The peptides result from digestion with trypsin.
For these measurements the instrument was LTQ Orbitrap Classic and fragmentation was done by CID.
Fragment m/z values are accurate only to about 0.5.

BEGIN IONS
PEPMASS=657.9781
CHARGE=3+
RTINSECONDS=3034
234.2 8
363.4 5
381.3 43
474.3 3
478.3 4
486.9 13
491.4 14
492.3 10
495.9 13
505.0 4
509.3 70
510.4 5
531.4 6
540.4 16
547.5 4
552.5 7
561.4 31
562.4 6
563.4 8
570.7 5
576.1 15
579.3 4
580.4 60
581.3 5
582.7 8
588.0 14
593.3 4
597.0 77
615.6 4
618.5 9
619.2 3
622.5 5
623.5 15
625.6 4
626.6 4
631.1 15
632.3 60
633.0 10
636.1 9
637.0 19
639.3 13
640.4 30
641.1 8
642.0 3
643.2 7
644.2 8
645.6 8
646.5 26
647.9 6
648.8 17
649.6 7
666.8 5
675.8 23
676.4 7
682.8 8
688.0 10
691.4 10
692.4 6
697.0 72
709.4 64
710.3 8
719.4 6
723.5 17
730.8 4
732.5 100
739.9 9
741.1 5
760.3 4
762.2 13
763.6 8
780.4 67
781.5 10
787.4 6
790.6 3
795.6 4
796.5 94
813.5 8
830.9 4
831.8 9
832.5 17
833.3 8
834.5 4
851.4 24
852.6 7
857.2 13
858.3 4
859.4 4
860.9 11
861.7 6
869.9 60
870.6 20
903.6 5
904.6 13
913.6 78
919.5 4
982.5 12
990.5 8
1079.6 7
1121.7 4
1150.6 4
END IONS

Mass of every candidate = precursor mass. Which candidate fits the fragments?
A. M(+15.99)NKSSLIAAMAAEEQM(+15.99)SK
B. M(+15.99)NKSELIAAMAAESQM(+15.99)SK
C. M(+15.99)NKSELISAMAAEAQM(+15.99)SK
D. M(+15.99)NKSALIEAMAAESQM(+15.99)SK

Best fit: C

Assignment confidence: secure, 99%
Peaks accounted for:
234.2 → y2
381.3 → y3
509.3 → y4
580.4 → y5
709.4 → y6
780.4 → y7
851.4 → y8
982.5 → y9
719.4 → b6
832.5 → b7
919.5 → b8
990.5 → b9
495.9 → b9++
1121.7 → b10
561.4 → b10++
597.0 → b11++
632.3 → b12++
697.0 → b13++
732.5 → b14++
796.5 → b15++
869.9 → b16++
563.4 → y5-NH3
618.5 → y12-H2O++
486.9 → b9-H2O++
588.0 → b11-H2O++
623.5 → b12-H2O++
688.0 → b13-H2O++
723.5 → b14-H2O++
860.9 → b16-H2O++
510.4 → y4 M+1
581.3 → y5 M+1
710.3 → y6 M+1
781.5 → y7 M+1
833.3 → b7 M+1
852.6 → y8 M+1